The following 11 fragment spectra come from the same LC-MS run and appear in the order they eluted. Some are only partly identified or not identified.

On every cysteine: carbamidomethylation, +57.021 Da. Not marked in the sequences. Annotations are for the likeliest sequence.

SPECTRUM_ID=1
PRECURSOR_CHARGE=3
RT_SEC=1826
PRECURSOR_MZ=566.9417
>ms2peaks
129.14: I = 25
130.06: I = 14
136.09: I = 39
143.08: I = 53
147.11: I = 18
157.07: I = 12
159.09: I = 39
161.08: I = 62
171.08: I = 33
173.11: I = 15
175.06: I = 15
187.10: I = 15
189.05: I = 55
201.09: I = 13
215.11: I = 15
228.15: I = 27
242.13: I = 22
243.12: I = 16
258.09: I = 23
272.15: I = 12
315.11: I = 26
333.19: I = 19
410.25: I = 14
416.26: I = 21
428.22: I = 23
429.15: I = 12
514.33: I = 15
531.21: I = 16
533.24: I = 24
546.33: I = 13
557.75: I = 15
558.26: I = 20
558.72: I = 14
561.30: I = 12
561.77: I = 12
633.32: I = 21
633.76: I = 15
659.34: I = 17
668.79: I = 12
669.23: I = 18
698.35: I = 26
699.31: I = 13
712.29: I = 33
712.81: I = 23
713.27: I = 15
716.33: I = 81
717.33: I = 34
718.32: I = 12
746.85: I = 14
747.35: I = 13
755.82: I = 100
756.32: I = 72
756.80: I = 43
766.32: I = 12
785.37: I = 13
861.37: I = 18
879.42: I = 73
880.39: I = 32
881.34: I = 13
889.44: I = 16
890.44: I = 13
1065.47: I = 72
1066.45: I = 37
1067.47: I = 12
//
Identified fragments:
| m/z | ion |
|---|---|
| 175.06 | y2 +GV |
| 272.15 | y3 +P |
| 514.33 | y5 +NQ |
| 716.33 | y7 +SD |
| 879.42 | y8 +Y |
| 258.09 | b2 +KE |
| 157.07 | y2-H2O |
| 561.30 | prec-H2O+++ |
| 136.09 | Y immonium |
| 717.33 | y7 iso1 |
| 880.39 | y8 iso1 |
Likeliest peptide: KEQVFSTYSDNQPGV, firm, 98%

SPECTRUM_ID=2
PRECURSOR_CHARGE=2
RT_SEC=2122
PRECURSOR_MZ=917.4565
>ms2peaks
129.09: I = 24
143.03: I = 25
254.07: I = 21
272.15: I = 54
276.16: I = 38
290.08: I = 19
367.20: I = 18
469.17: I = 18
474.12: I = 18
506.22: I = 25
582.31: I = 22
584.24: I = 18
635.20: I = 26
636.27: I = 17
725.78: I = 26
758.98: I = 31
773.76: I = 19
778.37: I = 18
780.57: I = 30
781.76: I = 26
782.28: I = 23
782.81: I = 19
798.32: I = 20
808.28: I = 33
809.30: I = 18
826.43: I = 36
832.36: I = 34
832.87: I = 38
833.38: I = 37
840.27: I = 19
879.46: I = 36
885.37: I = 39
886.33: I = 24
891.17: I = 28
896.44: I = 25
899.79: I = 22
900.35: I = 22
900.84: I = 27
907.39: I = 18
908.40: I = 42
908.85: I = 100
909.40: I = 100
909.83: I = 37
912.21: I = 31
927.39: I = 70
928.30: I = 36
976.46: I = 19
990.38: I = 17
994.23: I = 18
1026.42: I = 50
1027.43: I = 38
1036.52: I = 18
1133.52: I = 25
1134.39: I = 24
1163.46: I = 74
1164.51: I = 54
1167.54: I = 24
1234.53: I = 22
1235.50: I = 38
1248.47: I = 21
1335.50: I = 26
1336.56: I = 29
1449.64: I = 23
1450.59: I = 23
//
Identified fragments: none made
Likeliest peptide: none found

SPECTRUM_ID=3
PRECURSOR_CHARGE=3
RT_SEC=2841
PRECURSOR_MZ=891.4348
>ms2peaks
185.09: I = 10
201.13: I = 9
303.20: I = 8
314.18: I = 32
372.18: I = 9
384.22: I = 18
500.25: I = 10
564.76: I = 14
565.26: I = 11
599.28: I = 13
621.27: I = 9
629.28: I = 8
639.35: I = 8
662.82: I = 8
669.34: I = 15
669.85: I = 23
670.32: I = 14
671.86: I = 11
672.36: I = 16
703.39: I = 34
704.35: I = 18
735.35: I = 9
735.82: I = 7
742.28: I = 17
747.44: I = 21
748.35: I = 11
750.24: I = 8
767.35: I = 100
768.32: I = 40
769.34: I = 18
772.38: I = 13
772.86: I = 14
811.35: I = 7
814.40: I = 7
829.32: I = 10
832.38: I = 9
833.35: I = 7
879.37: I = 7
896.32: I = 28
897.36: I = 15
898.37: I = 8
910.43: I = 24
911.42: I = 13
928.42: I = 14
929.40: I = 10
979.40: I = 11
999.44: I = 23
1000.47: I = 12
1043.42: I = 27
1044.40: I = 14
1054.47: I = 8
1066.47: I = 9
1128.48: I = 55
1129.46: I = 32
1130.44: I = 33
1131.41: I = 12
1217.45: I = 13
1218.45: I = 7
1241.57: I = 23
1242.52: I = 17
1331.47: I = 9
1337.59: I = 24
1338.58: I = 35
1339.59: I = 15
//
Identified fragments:
| m/z | ion |
|---|---|
| 372.18 | b3 +AYH |
| 629.28 | b5 +EQ |
| 742.28 | b6 +L |
| 829.32 | b7 +S |
| 928.42 | b8 +V |
| 999.44 | b9 +A |
| 500.25 | b9++ |
| 1128.48 | b10 +E |
| 564.76 | b10++ |
| 1241.57 | b11 +I |
| 621.27 | b11++ |
| 671.86 | b12++ +T |
| 772.86 | b14++ +NS |
| 811.35 | b7-H2O |
| 910.43 | b8-H2O |
| 662.82 | b12-H2O++ |
| 929.40 | b8 iso1 |
| 1000.47 | b9 iso1 |
| 1129.46 | b10 iso1 |
| 1242.52 | b11 iso1 |
Likeliest peptide: AYHEQLSVAEITNSVFEPAGM[+15.9949]MTK isolated at M+3, tentative, 60%; else AYHEQLSVAEITNSVFEPAGMM[+15.9949]TK isolated at M+3, tentative, 40%

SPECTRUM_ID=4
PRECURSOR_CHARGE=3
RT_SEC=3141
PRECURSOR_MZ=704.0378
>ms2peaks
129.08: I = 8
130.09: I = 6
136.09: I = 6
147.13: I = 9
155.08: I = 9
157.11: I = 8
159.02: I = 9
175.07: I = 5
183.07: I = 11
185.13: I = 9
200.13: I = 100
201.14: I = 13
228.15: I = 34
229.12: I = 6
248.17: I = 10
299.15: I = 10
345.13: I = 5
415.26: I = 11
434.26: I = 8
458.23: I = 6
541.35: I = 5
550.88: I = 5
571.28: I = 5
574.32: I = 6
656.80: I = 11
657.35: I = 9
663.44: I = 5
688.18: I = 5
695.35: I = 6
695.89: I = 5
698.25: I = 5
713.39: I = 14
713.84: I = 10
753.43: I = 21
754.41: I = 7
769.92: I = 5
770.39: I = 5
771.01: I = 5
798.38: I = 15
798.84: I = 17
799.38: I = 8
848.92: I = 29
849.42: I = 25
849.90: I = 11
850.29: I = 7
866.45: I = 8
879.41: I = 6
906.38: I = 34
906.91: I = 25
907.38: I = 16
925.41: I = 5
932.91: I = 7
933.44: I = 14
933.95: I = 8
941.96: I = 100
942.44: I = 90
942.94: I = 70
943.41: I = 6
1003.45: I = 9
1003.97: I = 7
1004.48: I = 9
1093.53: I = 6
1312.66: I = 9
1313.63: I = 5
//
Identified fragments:
| m/z | ion |
|---|---|
| 147.13 | y1 +K |
| 248.17 | y2 +T |
| 434.26 | y3 +W |
| 550.88 | y9++ |
| 1312.66 | y11 +PD |
| 656.80 | y11++ |
| 713.39 | y12++ +L |
| 769.92 | y13++ +I |
| 798.84 | y14++ +G |
| 848.92 | y15++ +T |
| 906.38 | y16++ +D |
| 941.96 | y17++ +A |
| 228.15 | b2 +NI |
| 299.15 | b3 +A |
| 129.08 | y1-H2O |
| 200.13 | a2 |
| 933.44 | y17-NH3++ or y17-H2O++ |
| 698.25 | prec-H2O+++ |
| 159.02 | W immonium |
| 1313.63 | y11 iso1 |
Likeliest peptide: NIADTGILPDRGPN[+0.9840]QIWTK, fair, 70%; else NIADTGILPDRGPNQ[+0.9840]IWTK, speculative, 20%

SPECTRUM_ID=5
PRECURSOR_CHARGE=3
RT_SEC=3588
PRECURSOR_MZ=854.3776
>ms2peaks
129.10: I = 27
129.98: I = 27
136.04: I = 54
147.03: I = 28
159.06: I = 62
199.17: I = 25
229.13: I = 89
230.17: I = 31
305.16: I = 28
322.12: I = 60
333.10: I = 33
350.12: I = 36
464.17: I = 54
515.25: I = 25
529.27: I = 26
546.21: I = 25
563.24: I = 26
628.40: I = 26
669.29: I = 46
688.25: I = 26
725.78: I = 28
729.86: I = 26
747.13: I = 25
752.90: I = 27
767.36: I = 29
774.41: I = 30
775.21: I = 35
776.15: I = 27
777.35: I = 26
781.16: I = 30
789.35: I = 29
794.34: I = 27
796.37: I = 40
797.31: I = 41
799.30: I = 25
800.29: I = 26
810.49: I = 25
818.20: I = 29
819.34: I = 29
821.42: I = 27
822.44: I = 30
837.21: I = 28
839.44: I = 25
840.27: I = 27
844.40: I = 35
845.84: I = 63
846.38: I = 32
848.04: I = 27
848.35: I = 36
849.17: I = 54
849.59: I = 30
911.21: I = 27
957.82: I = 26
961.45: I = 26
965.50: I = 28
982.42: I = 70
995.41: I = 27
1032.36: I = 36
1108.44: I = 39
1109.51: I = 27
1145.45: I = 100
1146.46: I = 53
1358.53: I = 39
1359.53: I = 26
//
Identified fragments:
| m/z | ion |
|---|---|
| 965.50 | y9 |
| 563.24 | y10++ +C |
| 846.38 | y15++ |
| 797.31 | b7 |
| 669.29 | b12++ |
| 957.82 | b17++ |
| 199.17 | b2-NH3 |
| 848.04 | prec-H2O+++ |
| 136.04 | Y immonium |
Likeliest peptide: KSPM[+15.9949]TVHAHCDGPCGVYDPASTR isolated at M+2, tentative, 50%; else EVYATEM[+15.9949]AVTGPSEEMPAEGMSAR isolated at M+2, speculative, 15%

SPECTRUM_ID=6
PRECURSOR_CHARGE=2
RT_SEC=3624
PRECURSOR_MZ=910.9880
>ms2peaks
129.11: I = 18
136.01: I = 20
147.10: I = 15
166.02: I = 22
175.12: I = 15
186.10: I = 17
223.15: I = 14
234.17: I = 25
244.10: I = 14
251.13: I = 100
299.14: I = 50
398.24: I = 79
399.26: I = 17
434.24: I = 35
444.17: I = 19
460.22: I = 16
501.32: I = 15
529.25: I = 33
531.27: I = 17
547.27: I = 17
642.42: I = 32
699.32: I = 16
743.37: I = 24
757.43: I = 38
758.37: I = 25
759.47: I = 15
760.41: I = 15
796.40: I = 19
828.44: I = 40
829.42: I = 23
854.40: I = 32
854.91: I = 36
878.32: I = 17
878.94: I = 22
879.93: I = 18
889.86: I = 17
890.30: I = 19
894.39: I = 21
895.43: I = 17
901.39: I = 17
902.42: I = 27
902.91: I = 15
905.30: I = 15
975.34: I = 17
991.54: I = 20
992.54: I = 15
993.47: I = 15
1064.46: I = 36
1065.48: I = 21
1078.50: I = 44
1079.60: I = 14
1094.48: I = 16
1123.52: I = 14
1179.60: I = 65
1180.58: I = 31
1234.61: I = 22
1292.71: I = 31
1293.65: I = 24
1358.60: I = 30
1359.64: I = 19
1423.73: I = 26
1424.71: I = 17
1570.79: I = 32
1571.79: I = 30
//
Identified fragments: none made
Likeliest peptide: unknown

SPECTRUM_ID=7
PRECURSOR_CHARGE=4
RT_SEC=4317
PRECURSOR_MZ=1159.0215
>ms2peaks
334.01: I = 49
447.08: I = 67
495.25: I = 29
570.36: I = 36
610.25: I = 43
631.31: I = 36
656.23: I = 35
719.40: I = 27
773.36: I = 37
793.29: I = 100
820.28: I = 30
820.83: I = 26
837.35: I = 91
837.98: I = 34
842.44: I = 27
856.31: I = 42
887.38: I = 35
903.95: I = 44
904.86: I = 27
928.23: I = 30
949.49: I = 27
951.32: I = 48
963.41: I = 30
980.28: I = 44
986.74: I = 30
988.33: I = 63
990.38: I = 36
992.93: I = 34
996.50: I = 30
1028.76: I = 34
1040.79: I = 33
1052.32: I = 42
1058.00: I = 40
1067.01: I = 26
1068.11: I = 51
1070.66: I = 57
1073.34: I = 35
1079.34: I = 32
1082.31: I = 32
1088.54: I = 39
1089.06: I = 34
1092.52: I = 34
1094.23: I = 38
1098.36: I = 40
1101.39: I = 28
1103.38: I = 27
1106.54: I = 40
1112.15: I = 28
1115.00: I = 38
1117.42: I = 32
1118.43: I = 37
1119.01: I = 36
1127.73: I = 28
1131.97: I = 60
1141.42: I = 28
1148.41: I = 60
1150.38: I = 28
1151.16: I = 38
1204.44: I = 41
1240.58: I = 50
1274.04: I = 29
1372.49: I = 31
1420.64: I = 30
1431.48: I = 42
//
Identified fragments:
| m/z | ion |
|---|---|
| 719.40 | y5 |
| 820.28 | y6 +T |
| 988.33 | y8 +PA |
| 1117.42 | y9 +E |
| 1204.44 | y10 +S |
| 951.32 | y17++ |
| 334.01 | b3 +DAF |
| 447.08 | b4 +L |
| 610.25 | b5 +Y |
| 773.36 | b6 +Y |
Likeliest peptide: DAFLYYPIQYEAQECSNNIFYTGATPN[+0.9840]QQSEPATDFM[+15.9949]YK isolated at M+1, speculative, 35%; else DAFLYYPIQYEAQECSNNIFYTGATPNQQSEPATDFM[+15.9949]YK isolated at M+2, speculative, 30%; else DAFLYYPIQYEAQECSNNIFYTGATPNQ[+0.9840]QSEPATDFM[+15.9949]YK isolated at M+1, speculative, 10%

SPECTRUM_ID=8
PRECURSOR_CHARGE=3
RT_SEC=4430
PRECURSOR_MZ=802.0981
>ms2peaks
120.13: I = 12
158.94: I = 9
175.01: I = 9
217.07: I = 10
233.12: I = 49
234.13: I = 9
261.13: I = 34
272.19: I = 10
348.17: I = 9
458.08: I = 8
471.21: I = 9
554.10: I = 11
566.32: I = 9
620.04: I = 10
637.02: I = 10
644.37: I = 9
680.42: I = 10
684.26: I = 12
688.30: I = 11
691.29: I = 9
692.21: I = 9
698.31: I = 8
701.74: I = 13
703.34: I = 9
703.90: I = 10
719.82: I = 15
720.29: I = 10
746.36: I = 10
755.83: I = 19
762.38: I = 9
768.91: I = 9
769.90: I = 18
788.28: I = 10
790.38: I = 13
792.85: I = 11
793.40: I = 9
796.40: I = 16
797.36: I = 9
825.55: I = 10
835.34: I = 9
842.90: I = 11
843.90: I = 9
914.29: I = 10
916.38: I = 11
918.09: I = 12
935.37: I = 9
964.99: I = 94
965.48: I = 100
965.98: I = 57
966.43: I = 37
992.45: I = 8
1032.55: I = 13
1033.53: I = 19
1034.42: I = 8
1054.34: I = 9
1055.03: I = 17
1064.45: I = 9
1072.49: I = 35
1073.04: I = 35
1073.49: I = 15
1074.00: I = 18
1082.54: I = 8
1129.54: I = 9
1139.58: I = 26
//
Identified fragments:
| m/z | ion |
|---|---|
| 992.45 | y10 |
| 1139.58 | y11 +F |
| 620.04 | y12++ +V |
| 684.26 | y13++ +E |
| 719.82 | y14++ +A |
| 769.90 | y15++ +V |
| 842.90 | y16++ +F |
| 916.38 | y17++ +F |
| 965.48 | y18++ +P |
| 1073.04 | y20++ +SQ |
| 1129.54 | y21++ +L |
| 261.13 | b2 +FL |
| 348.17 | b3 +S |
| 720.29 | b6 +QPF |
| 703.34 | b6-NH3 |
| 233.12 | a2 |
| 796.40 | prec-H2O+++ |
| 120.13 | F immonium |
Likeliest peptide: FLSQPFFVAEVFTGSPGKYVAL, firm, 99%

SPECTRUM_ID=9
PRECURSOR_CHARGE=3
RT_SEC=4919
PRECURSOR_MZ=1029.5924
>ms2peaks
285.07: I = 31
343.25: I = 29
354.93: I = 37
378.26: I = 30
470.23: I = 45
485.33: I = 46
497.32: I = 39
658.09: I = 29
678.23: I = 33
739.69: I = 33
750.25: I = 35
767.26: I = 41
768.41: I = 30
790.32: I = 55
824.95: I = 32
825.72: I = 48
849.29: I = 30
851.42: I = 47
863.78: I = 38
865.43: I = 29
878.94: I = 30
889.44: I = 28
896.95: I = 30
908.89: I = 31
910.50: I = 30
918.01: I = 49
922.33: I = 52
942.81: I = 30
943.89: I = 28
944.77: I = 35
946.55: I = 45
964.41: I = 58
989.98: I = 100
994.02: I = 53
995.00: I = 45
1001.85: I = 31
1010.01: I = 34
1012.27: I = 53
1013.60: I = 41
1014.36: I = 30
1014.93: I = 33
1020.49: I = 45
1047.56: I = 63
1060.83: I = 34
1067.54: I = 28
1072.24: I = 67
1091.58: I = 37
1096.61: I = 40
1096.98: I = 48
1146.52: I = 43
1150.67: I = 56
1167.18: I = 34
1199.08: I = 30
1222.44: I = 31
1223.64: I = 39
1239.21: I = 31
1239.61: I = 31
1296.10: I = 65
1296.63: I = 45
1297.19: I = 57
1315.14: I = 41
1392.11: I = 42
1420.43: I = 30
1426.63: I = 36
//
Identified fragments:
| m/z | ion |
|---|---|
| 851.42 | y17++ |
| 989.98 | y19++ +YL |
| 1047.56 | y20++ +D |
| 1096.98 | y21++ +V |
| 1146.52 | y22++ +V |
| 1239.61 | y24++ +DA |
| 1296.10 | y25++ +L |
| 285.07 | b3 +GVQ |
| 497.32 | b5 +LV |
Likeliest peptide: GVQLVLDAVVDYLPAPVDVKPIQGVLPSGK, good, 90%

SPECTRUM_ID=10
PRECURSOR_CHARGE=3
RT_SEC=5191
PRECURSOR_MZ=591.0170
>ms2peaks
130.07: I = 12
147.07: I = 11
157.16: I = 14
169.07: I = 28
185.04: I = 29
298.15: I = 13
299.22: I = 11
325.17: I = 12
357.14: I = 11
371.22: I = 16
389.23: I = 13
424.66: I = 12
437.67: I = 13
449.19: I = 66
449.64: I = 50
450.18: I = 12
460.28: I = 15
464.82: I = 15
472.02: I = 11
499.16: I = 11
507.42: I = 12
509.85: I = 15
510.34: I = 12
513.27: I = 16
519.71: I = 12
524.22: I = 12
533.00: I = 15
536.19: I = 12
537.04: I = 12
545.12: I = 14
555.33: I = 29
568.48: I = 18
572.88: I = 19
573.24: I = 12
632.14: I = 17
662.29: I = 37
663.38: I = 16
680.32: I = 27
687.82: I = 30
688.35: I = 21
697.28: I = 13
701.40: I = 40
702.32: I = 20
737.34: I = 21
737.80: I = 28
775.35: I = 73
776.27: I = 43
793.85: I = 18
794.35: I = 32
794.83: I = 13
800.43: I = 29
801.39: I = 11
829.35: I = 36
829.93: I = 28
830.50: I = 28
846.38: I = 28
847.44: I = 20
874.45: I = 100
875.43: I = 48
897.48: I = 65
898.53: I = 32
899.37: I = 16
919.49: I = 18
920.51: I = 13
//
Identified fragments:
| m/z | ion |
|---|---|
| 147.07 | y1 +K |
| 701.40 | y6 |
| 800.43 | y7 +V |
| 897.48 | y8 +P |
| 449.19 | y8++ |
| 555.33 | y10++ +LV |
| 687.82 | y12++ +QD[+21.9819] |
| 737.34 | y13++ +V |
| 794.35 | y14++ +L |
| 829.35 | y15++ +A |
| 185.04 | b2 +IA |
| 298.15 | b3 +L |
| 662.29 | b6 +VQD[+21.9819] |
| 775.35 | b7 +L |
| 874.45 | b8 +V |
| 437.67 | b8++ |
| 130.07 | y1-NH3 |
| 663.38 | b6 iso1 |
| 702.32 | y6 iso1 |
| 776.27 | b7 iso1 |
| 801.39 | y7 iso1 |
| 875.43 | b8 iso1 |
| 898.53 | y8 iso1 |
Likeliest peptide: IALVQDLVPVLEQIAK, carrying a sodium ion in place of a proton (+21.982 Da) at an undetermined site, good, 90%

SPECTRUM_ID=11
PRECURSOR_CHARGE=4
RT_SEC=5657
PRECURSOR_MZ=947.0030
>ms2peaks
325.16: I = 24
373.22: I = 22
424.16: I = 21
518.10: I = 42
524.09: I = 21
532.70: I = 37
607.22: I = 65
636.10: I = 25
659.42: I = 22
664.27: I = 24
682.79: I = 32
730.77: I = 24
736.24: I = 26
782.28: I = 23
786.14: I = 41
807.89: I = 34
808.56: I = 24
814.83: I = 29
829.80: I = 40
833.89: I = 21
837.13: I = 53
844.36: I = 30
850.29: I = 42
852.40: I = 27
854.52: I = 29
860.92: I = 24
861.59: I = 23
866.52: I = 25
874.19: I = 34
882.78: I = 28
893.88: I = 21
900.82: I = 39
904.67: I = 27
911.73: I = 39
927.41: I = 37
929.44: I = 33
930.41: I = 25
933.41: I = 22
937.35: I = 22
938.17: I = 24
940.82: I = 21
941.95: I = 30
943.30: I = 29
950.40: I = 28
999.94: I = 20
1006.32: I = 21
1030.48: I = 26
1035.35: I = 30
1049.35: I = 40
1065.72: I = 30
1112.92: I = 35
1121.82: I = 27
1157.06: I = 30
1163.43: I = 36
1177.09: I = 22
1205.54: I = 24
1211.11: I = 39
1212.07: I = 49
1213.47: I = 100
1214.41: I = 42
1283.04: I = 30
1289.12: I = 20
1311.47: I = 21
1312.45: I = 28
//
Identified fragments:
| m/z | ion |
|---|---|
| 1213.47 | y10 |
| 607.22 | y10++ |
| 943.30 | y17++ |
| 999.94 | y18++ +I |
| 1049.35 | y19++ +V |
| 1112.92 | y20++ +Q |
| 1211.11 | y22++ +PV |
| 807.89 | y22+++ |
| 1311.47 | y24++ +LS |
| 1035.35 | b9 |
| 518.10 | b9++ |
| 1163.43 | b10 +Q |
| 730.77 | b13++ +LSP |
| 844.36 | b15++ +VQ |
| 893.88 | b16++ +V |
| 1065.72 | b29+++ |
| 950.40 | b17++ or y26+++ |
| 1214.41 | y10 iso1 |
Likeliest peptide: VPPHQVDYVQLSPVQVISVATSLIPFLEHDDANR isolated at M+1, good, 90%

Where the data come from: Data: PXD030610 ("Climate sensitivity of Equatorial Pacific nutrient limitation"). 100–120 l seawater filtered on 3 µm and 0.2 µm filters; SDS/HEPES extraction, magnetic bead (SP3) cleanup, trypsin digestion; C18 nanoLC, 100-min gradient, Orbitrap Fusion DDA with ion-trap MS/MS; label-free spectral counting. Sample conditions: organism: marine plankton community; material: filtered near-surface seawater particles. The enzyme used for digestion was trypsin. Fragmentation was carried out by HCD, with Orbitrap Fusion as the instrument. Fragment tolerance: 0.5 m/z.